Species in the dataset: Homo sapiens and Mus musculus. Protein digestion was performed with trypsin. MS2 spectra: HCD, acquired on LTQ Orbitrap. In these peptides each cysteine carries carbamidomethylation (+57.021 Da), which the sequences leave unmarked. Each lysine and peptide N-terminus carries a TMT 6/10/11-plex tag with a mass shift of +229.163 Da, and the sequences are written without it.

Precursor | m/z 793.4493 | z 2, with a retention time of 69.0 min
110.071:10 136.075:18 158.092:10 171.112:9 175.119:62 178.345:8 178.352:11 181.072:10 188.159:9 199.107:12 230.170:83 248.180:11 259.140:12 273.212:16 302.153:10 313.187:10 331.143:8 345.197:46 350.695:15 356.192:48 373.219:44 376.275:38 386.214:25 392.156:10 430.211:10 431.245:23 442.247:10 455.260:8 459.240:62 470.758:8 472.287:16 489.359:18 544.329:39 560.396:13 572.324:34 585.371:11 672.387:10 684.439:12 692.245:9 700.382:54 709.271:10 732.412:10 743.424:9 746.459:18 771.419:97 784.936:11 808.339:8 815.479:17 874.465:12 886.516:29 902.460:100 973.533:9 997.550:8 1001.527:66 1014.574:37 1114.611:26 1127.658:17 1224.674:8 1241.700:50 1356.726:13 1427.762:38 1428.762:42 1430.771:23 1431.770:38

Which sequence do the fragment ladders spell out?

At charge 2+, a precursor m/z of 793.4493 gives a neutral mass of 1584.884 Da.

y series | from C-terminus | start H2O + H+ (19.018):
y1 175.119: +156.101 = R
y3 373.219: +198.100 = a gap consistent with P + T
y4 472.287: +99.068 = V
y5 585.371: +113.084 = L/I
y6 684.439: +99.068 = V
y7 815.479: +131.040 = M
y8 886.516: +71.037 = A
y9 1014.574: +128.058 = Q
y10 1127.658: +113.084 = L/I
y11 1241.700: +114.042 = N
Gap between the last y ion and the whole peptide (MH+): 344.19 = D with the terminal +229.16

b series, read from the N-terminus, starting from a proton (1.007):
b1 345.197: +344.190 = D with the terminal +229.16
b2 459.240: +114.043 = N
b3 572.324: +113.084 = L/I
b4 700.382: +128.058 = Q
b5 771.419: +71.037 = A
b6 902.460: +131.041 = M
b7 1001.527: +99.067 = V
b8 1114.611: +113.084 = L/I

Result: DNLQAMVLV[198.100]R, incomplete where a mass is shown. Leu and Ile weigh the same, so both are written L.

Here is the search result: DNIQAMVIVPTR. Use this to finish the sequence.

PT accounts for the 198.100 gap (calc. 198.100).
Whole peptide: calculated 1584.886 Da, measured 1584.884.

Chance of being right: 99%
Fragment matches:
y1-NH3	158.092
int PT-CO	171.112
y1	175.119
int PT	199.107
tag ion	230.170
y2-NH3	259.140
int AMV	302.153
int IQA	313.187
int QAM	331.143
b1	345.197
y3-NH3	356.192
y3	373.219
int QAMV	430.211
a2	431.245
y4-NH3	455.260
b2	459.240
y4	472.287
a3	544.329
b3	572.324
y5	585.371
a4	672.387
y6	684.439
b4	700.382
a5	743.424
b5	771.419
precursor-NH3 2+	784.936
y7	815.479
a6	874.465
y8	886.516
b6	902.460
a7	973.533
y9-NH3	997.550
b7	1001.527
y9	1014.574
b8	1114.611
y10	1127.658
y11-NH3	1224.674
y11	1241.700